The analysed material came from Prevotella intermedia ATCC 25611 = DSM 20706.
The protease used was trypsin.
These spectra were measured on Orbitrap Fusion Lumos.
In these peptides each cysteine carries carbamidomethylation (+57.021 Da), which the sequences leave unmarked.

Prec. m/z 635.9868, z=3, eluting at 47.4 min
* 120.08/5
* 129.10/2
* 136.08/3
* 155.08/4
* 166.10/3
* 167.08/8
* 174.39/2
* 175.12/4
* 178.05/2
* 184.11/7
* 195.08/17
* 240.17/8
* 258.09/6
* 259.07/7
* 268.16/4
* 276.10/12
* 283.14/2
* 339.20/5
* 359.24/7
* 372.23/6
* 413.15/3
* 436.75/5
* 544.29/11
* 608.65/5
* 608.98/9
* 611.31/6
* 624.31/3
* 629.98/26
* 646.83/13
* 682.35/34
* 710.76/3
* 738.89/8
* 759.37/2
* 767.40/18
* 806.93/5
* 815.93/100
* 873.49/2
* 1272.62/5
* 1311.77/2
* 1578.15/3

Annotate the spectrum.
120.08 Imm-F | 155.08 internal-PG | 175.12 y1 | 258.09 b2-H2O | 259.07 b2-NH3 | 268.16 internal-PGI | 276.10 b2 | 339.20 internal-PGIA | 359.24 y3 | 372.23 y6++ | 413.15 b4-NH3 | 436.75 y7++ | 544.29 y15+++ | 611.31 y10++ | 629.98 prec-H2O+++ | 646.83 y11++ | 682.35 y12++ | 738.89 y13++ | 767.40 y14++ | 806.93 y15-H2O++ | 815.93 y15++

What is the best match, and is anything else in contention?
QM[Oxidation]PGIAAFSDELRDALR
ID confidence: 99%